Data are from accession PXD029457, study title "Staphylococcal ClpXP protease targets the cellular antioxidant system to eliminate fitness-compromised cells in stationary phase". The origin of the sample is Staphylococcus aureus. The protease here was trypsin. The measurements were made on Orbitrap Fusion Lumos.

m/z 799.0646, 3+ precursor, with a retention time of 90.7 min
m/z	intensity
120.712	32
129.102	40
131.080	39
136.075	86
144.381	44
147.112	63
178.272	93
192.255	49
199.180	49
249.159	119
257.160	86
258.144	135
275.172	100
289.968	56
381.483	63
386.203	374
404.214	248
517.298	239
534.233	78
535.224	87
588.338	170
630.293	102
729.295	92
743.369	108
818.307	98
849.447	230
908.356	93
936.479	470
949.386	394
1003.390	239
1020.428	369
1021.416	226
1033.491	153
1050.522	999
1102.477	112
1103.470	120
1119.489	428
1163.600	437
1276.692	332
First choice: IYQNEDADAVIINSNFAIEQK
Confidence: near certain, 99%
Mods: none; Elemental formula: C105H163N27O37; Calculated monoisotopic mass: 2394.1703 Da; Share of listed intensity explained: 82%; Order not shown by the fragments: I1-D8, N15-F16
Assigned peaks: 129.10 y1-18, 136.08 Y immonium, 147.11 y1, 249.16 a2, 257.16 y2-18, 258.14 y2-17, 275.17 y2, 386.20 y3-18, 404.21 y3, 517.30 y4, 588.34 y5, 630.29 b5-18, 849.45 y7, 936.48 y8, 949.39 b8, 1003.39 b9-17, 1020.43 b9, 1033.49 y9-17, 1050.52 y9, 1102.48 b10-17, 1119.49 b10, 1163.60 y10, 1276.69 y11